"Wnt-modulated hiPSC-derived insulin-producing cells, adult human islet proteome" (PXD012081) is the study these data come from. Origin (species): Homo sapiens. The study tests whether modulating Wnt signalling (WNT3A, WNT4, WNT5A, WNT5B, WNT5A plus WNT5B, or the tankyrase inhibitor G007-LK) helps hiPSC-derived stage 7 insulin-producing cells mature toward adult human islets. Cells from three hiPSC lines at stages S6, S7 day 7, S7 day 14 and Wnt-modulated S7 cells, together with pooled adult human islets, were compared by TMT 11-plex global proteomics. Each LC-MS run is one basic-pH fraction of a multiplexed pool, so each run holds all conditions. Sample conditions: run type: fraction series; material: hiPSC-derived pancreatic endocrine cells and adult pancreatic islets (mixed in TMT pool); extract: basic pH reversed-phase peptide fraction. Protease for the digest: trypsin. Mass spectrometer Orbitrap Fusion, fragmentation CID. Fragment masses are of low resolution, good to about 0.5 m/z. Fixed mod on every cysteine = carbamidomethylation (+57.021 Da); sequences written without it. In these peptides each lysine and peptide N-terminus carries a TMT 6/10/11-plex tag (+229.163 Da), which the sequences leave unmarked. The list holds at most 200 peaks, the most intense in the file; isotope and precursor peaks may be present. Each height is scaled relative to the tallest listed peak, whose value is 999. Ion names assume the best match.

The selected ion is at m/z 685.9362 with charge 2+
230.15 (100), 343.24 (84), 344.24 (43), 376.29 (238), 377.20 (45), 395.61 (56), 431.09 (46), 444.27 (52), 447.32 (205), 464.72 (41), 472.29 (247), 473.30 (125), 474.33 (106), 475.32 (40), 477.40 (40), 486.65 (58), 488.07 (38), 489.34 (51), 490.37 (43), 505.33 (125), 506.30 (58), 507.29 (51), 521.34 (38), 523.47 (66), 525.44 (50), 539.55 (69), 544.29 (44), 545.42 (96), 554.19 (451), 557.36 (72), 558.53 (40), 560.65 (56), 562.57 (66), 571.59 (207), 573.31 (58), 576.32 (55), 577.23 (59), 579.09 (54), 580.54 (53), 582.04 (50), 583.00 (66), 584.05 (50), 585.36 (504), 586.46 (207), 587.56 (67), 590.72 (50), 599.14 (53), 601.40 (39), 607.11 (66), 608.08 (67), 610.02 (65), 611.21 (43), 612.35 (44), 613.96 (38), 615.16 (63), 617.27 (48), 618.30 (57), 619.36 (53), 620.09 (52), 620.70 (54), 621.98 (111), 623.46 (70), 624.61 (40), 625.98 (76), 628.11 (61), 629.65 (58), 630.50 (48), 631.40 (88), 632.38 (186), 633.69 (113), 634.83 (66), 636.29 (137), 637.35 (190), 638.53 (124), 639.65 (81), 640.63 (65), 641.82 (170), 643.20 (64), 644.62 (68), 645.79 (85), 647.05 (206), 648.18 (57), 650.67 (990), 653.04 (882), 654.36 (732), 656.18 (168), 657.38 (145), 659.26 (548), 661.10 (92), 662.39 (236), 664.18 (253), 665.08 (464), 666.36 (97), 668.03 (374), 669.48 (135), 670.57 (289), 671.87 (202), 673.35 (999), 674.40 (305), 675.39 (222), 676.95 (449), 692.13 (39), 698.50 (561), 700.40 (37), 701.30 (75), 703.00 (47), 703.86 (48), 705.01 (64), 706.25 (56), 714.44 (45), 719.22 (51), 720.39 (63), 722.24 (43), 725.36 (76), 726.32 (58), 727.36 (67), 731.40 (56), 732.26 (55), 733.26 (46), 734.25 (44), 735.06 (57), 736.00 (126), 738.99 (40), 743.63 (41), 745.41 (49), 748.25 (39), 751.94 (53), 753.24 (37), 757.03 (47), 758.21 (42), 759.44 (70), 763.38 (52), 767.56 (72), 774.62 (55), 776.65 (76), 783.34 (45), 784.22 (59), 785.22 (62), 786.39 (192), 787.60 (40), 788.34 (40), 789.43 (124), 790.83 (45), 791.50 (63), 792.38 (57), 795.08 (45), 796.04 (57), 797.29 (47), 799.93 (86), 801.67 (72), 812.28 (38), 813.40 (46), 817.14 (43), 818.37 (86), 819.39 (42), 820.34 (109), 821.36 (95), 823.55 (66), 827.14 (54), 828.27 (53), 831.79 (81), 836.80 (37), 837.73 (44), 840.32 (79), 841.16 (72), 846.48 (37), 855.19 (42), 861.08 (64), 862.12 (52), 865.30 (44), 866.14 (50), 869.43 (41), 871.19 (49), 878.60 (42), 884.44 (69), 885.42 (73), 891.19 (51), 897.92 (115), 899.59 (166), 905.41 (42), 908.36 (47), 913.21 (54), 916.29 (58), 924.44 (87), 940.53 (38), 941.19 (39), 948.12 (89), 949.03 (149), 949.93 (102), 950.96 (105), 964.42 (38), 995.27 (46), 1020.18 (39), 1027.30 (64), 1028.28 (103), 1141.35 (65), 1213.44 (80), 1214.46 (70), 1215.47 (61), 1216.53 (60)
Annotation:
- 343.24: b1
- 376.29: y1
- 377.20: y1 isotope
- 444.27: a2
- 447.32: y2
- 472.29: b2
- 557.36: a3
- 576.32: y3
- 585.36: b3
- 586.46: b3 isotope
- 673.35: y4
- 674.40: y4 isotope
- 676.95: prec-H2O++
- 698.50: b4
- 786.39: y5
- 899.59: y6
- 924.44: b6
Call: LELIPEAK, 0.99
Calculated monoisotopic mass: 1369.8586 Da
Mass error: -0.6 ppm
Matched intensity: 21%
Cleavages seen: 7 of 7
From protein: Volume-regulated anion channel subunit LRRC8D (LRRC8D, Q7L1W4)
Location: 497-504
Order not shown by the fragments: none